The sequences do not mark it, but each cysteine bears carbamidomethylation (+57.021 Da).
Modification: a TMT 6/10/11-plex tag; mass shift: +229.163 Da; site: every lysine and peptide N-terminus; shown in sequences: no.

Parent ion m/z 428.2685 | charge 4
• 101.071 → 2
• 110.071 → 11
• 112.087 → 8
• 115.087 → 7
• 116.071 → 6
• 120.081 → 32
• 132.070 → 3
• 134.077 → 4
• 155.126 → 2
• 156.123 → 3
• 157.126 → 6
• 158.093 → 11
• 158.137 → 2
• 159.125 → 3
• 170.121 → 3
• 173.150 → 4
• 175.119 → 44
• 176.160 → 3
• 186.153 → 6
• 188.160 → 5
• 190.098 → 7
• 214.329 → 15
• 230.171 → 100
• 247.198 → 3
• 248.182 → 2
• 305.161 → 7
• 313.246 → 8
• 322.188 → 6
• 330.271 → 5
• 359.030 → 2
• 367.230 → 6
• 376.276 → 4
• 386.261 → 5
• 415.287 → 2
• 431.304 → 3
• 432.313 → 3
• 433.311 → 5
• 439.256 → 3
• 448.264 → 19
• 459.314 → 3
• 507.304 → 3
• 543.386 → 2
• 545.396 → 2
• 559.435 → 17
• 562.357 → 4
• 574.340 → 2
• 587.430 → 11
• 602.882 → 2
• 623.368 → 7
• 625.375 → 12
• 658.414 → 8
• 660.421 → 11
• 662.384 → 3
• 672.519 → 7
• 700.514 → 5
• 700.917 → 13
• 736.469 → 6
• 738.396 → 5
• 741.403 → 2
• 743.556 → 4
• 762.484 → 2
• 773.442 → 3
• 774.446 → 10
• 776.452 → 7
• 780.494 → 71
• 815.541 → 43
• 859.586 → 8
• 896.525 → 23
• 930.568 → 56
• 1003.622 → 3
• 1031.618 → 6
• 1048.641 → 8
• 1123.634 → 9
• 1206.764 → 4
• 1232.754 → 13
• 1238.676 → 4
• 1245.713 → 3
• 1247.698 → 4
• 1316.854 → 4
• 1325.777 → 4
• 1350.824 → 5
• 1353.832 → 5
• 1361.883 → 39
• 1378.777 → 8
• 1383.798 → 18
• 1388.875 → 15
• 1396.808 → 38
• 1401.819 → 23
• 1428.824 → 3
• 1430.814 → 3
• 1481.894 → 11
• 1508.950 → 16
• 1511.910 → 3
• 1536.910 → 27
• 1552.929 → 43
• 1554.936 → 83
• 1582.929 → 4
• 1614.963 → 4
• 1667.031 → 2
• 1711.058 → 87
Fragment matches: 175.119 [y1 +R], 322.188 [y2 +F], 780.494 [y4 +TK], 448.264 [y5(2+) +D], 1123.634 [y7 +LD], 587.430 [b1 +K], 700.514 [b2 +L], 815.541 [b3 +D], 930.568 [b4 +D], 1031.618 [b5 +T], 1388.875 [b6 +K], 158.093 [y1-NH3], 305.161 [y2-NH3], 762.484 [y4-H2O], 439.256 [y5-H2O(2+)], 507.304 [b5-H2O(2+)], 559.435 [a1], 672.519 [a2], 1003.622 [a5], 574.340 [int. DTK], 112.087 [imm. R-NH3], 120.081 [imm. F], 230.171 [whole tag]
Top hit: KLDDTKFR (0.99)
Formula: C69[13C]12H135N16[15N]3O20
Calculated monoisotopic mass: 1709.0444 Da
Precursor error: +0.3 ppm
Matched intensity: 39%
Backbone bonds with an ion: 7 of 7
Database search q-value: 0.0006
Species: Homo sapiens

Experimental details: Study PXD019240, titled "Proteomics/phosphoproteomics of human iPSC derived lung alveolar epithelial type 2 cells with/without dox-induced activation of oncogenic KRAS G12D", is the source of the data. The sample analysed here came from Homo sapiens. Experimental condition: strain: iPSC line with NKX2-1 GFP and SFTPC tdTomato reporters; material: iPSC-derived alveolar epithelial type 2 cells; genotype: doxycycline-inducible KRAS G12D in AAVS1; extract: whole proteome; tmt mix: doxycycline vs vehicle. Protease used: trypsin. Mass spectrometer: Q Exactive HF-X. These are deconvoluted peaks, so an ion of higher charge, the precursor included, can appear at its 1+ m/z.